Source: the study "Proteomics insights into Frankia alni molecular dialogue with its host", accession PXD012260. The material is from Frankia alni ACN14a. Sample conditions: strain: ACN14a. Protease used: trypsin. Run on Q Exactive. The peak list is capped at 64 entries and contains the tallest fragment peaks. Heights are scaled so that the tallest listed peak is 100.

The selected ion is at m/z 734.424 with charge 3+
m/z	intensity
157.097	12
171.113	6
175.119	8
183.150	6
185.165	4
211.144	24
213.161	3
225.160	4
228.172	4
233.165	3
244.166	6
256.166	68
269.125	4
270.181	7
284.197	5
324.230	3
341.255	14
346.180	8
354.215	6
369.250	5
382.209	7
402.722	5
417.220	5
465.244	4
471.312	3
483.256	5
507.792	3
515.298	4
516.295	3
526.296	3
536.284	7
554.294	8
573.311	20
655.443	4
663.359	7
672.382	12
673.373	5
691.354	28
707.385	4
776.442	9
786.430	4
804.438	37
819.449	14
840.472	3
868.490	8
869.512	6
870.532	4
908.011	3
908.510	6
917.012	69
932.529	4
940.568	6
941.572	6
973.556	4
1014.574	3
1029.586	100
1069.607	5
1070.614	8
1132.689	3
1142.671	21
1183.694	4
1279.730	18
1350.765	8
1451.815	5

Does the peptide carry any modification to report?
Nope.

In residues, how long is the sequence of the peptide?
23 residues.

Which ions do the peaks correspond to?
175.119 (y1 +R); 417.220 (y4 +GNA); 516.295 (y5 +V); 573.311 (y6 +G); 672.382 (y7 +V); 819.449 (y8 +F); 932.529 (y9 +L); 1029.586 (y10 +P); 515.298 (y10^2+); 1142.671 (y11 +L); 1279.730 (y12 +H); 1350.765 (y13 +A); 1451.815 (y14 +T); 868.490 (y18^2+); 917.012 (y19^2+ +P); 973.556 (y20^2+ +L); 157.097 (b2 +VG); 256.166 (b3 +V); 369.250 (b4 +L); 908.011 (y19-H2O^2+); 1014.574 (y21-NH3^2+); 228.172 (a3); 341.255 (a4); 171.113 (GL internal); 183.150 (LP-CO internal); 185.165 (VL-CO internal); 211.144 (LP internal); 213.161 (VL internal); 269.125 (PGGG internal); 270.181 (GVL internal); 324.230 (LPL internal); 382.209 (PGGGL internal); 483.256 (PGGGLT internal); 908.510 (y19-H2O^2+ 13C)

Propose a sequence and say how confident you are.
VGVLPGGGLTAHLPLFVGVGNAR
Confidence in the match: very high, 99%

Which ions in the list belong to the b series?
b2, b3 and b4.

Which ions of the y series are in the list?
y1, y4, y5, y6, y7, y8, y9, y10, y11, y12, y13, y14, y18, y19 and y20.

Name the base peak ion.
The annotation at m/z 1029.586 is y10, which stands for the last 10 residues (PLFVGVGNAR), charge 1+.

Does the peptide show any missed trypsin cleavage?
None.